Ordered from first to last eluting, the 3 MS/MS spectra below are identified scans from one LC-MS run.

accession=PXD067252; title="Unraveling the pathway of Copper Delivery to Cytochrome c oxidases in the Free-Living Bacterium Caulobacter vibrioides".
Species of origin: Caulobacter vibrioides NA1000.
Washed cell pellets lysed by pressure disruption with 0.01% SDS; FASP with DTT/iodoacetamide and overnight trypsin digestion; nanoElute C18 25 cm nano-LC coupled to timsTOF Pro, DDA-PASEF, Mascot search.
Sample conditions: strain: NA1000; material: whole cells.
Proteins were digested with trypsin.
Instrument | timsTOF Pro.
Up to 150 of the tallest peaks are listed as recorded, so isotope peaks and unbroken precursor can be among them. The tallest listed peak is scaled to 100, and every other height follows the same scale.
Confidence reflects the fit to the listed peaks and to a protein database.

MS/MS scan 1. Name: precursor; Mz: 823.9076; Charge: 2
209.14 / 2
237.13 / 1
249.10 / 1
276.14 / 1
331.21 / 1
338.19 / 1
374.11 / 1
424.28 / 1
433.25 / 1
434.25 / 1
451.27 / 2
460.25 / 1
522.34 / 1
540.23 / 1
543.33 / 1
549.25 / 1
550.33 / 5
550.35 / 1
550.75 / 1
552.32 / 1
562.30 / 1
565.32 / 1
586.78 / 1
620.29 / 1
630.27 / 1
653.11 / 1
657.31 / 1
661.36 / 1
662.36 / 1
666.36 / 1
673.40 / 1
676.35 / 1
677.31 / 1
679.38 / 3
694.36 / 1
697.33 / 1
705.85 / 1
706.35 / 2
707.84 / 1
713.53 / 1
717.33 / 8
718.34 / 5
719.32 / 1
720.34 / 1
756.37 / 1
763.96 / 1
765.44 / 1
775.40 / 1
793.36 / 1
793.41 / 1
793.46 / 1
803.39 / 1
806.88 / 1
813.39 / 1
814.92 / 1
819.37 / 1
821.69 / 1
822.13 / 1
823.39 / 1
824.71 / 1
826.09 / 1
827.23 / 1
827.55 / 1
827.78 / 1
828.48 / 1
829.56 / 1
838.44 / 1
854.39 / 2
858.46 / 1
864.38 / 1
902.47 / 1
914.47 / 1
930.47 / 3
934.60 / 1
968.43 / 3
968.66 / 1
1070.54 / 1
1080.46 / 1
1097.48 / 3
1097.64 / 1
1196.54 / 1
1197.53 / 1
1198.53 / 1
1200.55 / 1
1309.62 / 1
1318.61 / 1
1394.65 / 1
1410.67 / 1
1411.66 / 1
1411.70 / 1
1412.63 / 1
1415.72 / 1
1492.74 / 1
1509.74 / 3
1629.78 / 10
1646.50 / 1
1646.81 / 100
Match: HVTLVENHPC(cam)EGVR
Confidence: confident, 99%
Chemical formula: C69H111N23O22S
Precursor error: +0.7 ppm
Cleavages seen: 11 of 13
Marked peaks:
- 1646.81: precursor
- 717.33: y6
- 718.34: y6 M+1
- 550.33: b5
- 1509.74: y13
- 930.47: b8
- 968.43: y8
- 1097.48: y9
- 679.38: b6
- 451.27: b4
- 854.39: y7
- 209.14: a2
- 237.13: b2
- 338.19: b3
- 902.47: a8
- 1309.62: y11
- 1410.67: y12
- 1196.54: y10
- 793.41: b7
- 433.25: b4-H2O
- 331.21: y3
- 540.23: y9-H2O^2
- 549.25: y9^2
- 705.85: y12^2
- 522.34: a5
- 697.33: y12-NH3^2
- 620.29: y5
- 1411.66: y12 M+1
- 775.40: b7-H2O
- 1492.74: y13-NH3
- 1080.46: y9-NH3
- 460.25: y4
- 661.36: b6-H2O

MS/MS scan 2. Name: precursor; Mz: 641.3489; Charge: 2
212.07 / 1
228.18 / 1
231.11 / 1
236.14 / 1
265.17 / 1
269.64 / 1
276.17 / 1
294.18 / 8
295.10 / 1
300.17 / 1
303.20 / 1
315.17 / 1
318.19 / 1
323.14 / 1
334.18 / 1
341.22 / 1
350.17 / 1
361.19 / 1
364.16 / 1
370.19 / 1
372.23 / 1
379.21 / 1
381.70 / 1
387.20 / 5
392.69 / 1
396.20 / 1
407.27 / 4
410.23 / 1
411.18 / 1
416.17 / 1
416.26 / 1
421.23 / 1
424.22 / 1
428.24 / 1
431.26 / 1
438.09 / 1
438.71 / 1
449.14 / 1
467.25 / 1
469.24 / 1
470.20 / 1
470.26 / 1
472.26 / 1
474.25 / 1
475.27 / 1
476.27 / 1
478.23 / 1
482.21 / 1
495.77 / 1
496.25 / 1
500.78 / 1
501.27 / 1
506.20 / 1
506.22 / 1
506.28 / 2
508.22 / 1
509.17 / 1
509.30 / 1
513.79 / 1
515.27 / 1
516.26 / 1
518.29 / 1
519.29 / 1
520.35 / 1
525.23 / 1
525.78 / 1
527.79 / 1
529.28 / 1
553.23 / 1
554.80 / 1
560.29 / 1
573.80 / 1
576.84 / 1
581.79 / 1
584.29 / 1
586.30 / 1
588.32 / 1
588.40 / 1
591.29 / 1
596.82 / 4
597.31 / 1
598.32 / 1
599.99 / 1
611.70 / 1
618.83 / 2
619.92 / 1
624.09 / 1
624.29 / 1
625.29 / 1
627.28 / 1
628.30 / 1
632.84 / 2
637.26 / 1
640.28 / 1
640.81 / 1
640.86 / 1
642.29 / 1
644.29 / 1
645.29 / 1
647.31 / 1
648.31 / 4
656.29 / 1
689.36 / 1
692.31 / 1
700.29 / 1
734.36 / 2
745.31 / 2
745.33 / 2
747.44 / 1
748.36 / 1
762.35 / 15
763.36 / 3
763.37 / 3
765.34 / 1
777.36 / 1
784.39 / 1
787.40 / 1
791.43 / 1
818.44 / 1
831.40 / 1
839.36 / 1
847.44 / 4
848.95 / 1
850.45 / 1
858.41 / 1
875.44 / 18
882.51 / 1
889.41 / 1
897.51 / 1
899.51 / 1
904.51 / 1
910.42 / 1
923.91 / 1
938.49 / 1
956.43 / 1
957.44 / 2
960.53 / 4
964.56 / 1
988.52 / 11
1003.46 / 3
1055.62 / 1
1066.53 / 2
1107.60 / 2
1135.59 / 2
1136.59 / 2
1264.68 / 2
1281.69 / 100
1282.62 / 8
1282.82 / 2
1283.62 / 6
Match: RTEFNNLIFK
Confidence: confident, 99%
Chemical formula: C59H92N16O16
Precursor error: -3.5 ppm
Cleavages seen: 6 of 9
Marked peaks:
- 1281.69: precursor
- 875.44: b7
- 762.35: b6
- 988.52: b8
- 294.18: y2
- 387.20: b3
- 648.31: b5
- 960.53: a8
- 847.44: a7
- 407.27: y3
- 763.36: b6 M+1
- 1135.59: b9
- 734.36: a6
- 1107.60: a9
- 745.33: b6-NH3
- 632.84: precursor-NH3^2
- 1136.59: b9 M+1
- 516.26: b4-H2O
- 341.22: internal-NLI
- 520.35: y4
- 858.41: b7-NH3

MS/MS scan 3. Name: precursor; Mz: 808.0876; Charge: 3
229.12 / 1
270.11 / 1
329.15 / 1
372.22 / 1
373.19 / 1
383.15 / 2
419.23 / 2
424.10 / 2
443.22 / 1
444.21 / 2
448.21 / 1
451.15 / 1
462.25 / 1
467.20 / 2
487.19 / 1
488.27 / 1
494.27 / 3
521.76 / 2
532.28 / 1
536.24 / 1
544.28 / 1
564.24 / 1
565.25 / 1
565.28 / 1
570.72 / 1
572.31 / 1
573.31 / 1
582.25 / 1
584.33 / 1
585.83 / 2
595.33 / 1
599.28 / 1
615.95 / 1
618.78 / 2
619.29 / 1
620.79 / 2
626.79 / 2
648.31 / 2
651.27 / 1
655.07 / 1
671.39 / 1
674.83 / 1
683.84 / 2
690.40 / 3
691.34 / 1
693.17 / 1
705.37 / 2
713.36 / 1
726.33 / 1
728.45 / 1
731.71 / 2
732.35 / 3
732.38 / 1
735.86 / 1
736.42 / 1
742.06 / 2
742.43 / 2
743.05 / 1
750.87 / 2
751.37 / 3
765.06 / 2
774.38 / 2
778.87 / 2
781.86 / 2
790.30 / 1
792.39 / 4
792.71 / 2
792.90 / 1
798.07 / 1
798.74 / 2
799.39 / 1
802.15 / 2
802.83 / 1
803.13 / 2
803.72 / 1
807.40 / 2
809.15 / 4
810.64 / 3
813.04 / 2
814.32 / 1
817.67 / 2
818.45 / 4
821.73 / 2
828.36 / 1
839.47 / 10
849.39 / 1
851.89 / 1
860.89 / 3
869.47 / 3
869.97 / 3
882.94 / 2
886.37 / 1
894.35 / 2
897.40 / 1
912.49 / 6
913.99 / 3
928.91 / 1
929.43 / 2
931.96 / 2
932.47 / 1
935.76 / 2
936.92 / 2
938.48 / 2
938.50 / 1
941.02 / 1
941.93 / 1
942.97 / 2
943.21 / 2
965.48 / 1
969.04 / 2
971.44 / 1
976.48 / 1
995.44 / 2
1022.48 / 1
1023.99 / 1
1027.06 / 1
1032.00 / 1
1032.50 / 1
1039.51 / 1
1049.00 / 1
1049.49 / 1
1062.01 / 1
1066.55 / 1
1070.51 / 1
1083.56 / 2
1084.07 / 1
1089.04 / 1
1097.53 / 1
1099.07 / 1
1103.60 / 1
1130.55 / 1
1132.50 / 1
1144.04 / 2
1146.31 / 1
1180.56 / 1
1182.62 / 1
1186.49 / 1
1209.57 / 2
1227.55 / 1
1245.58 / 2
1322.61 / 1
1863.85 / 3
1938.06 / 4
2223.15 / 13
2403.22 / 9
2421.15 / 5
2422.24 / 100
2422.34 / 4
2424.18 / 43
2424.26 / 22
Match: AQGNDLSTPRPDLAFPGLKPGDR
Confidence: probable, 90%
Chemical formula: C105H168N32O34
Precursor error: +0.4 ppm
Cleavages seen: 10 of 22
Marked peaks:
- 2422.24: precursor
- 2223.15: y21
- 839.47: y8
- 912.49: y17^2
- 818.45: y15^2
- 792.39: b15^2
- 1083.56: y20^2
- 969.04: y18^2
- 742.43: y7
- 585.83: y11^2
- 444.21: y4
- 626.79: b12^2
- 792.90: b15^2 M+1
- 1022.48: b10-H2O
- 674.83: b13-NH3^2
- 599.28: b6
- 572.31: y5
- 1084.07: y20^2 M+1
- 582.25: b6-NH3